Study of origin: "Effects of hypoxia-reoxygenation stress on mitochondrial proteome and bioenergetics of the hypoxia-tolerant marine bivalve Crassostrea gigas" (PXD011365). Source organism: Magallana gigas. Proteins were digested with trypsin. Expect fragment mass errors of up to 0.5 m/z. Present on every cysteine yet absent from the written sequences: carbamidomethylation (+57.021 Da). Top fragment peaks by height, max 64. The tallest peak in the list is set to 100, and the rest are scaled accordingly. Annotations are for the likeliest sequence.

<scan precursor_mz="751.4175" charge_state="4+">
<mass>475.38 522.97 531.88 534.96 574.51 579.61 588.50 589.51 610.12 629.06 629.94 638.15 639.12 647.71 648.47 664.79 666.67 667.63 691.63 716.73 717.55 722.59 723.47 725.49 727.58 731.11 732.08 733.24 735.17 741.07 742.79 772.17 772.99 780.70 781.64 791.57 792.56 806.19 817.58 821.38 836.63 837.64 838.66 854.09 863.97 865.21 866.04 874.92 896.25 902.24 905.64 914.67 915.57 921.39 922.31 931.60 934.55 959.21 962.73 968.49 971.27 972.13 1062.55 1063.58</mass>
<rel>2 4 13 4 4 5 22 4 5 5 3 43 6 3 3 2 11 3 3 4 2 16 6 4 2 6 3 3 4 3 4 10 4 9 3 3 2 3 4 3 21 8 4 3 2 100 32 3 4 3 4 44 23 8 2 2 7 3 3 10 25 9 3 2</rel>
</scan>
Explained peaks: 531.88 = b11++, 588.50 = b12++, 638.15 = b13++, 666.67 = b14++, 722.59 = y12++ or b15-NH3++, 772.17 = y13++ or b16-NH3++, 780.70 = b16++, 836.63 = y14++, 865.21 = y15++, 914.67 = y16++, 968.49 = b19++, 971.27 = y17++, 1062.55 = b11+, 1063.58 = b11+ isotope
Potential peptides:
#1 KIPPGAEAANILVGEVDFLNHPVVTFVR	good
Modified residues: none
Precursor mass error: +0.7 ppm
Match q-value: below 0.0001
Measured neutral mass: 3001.641 Da
Residues the ladder does not order: K1-I11, E15-V16, D17-L19, N20-R28